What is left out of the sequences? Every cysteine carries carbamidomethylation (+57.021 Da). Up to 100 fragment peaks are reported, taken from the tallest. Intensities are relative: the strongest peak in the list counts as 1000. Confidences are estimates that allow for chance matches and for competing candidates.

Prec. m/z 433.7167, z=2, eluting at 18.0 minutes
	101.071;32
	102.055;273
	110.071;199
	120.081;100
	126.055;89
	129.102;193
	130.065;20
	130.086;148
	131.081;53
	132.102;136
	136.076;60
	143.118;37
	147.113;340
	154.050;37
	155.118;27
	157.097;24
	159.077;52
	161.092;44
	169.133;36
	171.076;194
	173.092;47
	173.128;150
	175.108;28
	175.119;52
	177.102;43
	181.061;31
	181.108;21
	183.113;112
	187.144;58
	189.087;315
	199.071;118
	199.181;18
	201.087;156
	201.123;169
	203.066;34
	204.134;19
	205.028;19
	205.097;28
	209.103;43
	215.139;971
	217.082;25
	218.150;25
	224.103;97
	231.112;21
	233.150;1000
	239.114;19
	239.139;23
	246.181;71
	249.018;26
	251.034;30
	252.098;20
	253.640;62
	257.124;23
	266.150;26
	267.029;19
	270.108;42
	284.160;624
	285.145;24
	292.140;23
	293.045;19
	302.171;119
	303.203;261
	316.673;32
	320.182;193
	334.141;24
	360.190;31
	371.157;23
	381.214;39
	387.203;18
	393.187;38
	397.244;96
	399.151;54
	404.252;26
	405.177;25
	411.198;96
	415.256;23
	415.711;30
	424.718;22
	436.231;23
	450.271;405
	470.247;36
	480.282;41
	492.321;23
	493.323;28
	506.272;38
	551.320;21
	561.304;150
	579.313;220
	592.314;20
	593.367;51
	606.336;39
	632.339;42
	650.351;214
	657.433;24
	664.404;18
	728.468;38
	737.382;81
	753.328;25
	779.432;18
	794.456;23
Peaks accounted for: 147.11 y1 | 246.18 y2 | 303.20 y3 | 450.27 y4 | 579.31 y5 | 650.35 y6 | 737.38 y7 | 217.08 b2 | 129.10 y1-H2O | 130.09 y1-NH3 | 360.19 y7-H2O++ | 199.07 b2-H2O | 270.11 b3-H2O | 399.15 b4-H2O | 102.06 a1 | 189.09 a2 | 334.14 int(Q(deam)FG) | 405.18 int(AQ(deam)FG) | 120.08 imm F
Best hit: ESAQ(deam)FGVK - near certain
Molecular formula: C38H59N9O14 | Theoretical neutral mass: 865.4181 Da | Error: +0.8 ppm | Bonds covered: 7 of 7 | Source protein: Dihydrolipoyl dehydrogenase (lpdA, D6AXU6) | Position in protein: 69-76 | Measured neutral mass: 865.419 Da | Stretches of unproven order: none

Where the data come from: Digestion: trypsin. Instrument: Orbitrap Exploris 480, HCD.